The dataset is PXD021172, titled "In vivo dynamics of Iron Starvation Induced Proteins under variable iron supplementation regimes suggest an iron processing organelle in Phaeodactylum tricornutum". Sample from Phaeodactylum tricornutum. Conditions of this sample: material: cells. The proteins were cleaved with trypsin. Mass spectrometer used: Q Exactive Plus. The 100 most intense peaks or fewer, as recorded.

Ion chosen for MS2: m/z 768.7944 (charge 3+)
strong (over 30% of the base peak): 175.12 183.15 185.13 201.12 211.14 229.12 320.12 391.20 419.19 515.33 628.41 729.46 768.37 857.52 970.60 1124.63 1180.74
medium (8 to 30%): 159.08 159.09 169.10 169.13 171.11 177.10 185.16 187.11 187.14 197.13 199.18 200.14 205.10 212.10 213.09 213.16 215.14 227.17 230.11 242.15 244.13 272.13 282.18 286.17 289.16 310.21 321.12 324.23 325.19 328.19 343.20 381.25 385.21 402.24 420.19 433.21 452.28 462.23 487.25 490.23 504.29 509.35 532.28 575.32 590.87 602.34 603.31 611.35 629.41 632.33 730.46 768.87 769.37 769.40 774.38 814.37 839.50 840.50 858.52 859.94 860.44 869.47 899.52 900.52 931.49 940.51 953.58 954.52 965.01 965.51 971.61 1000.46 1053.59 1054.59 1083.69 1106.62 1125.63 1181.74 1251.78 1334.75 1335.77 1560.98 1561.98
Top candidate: ALTGDGTKPLVAPILQTLLLNR, probability 99%
Mods: none | Monoisotopic mass: 2303.3577 Da | Share of listed intensity explained: 62% | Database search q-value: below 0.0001 | From protein: Uncharacterized protein (PHATRDRAFT_44864, B7FVX5) | Location: 360-381 | Protein's organism: Phaeodactylum tricornutum | Precursor neutral mass: 2303.361 Da
Ions assigned: 159.08 (int. TG), 169.10 (int. AP), 171.11 (int. VA), 175.12 (y1), 183.15 (int. PL-CO), 185.13 (b2), 185.16 (int. LV-CO), 187.14 (int. LT-CO), 197.13 (int. LT-H2O), 199.18 (int. IL-CO), 211.14 (int. PL), 212.10 (int. QT-H2O), 213.16 (int. LV), 215.14 (int. LT), 227.17 (int. IL), 230.11 (int. QT), 242.15 (int. LQ), 272.13 (y2-NH3), 282.18 (int. API), 286.17 (b3), 289.16 (y2), 310.21 (int. PLV), 324.23 (int. PIL), 325.19 (b4-H2O), 343.20 (b4), 381.25 (int. PLVA), 402.24 (y3), 452.28 (int. PILQ), 515.33 (y4), 590.87 (y10(2+)), 602.34 (b13-H2O(2+)), 611.35 (b13(2+)), 628.41 (y5), 629.41 (y5 13C), 729.46 (y6), 730.46 (y6 13C), 840.50 (y7-NH3), 857.52 (y7), 858.52 (y7 13C), 953.58 (y8-NH3), 954.52 (b10), 970.60 (y8), 971.61 (y8 13C), 1053.59 (b11), 1054.59 (b11 13C), 1083.69 (y9), 1106.62 (b12-H2O), 1124.63 (b12), 1125.63 (b12 13C), 1180.74 (y10), 1181.74 (y10 13C), 1251.78 (y11), 1334.75 (b14), 1335.77 (b14 13C), 1560.98 (y14), 1561.98 (y14 13C)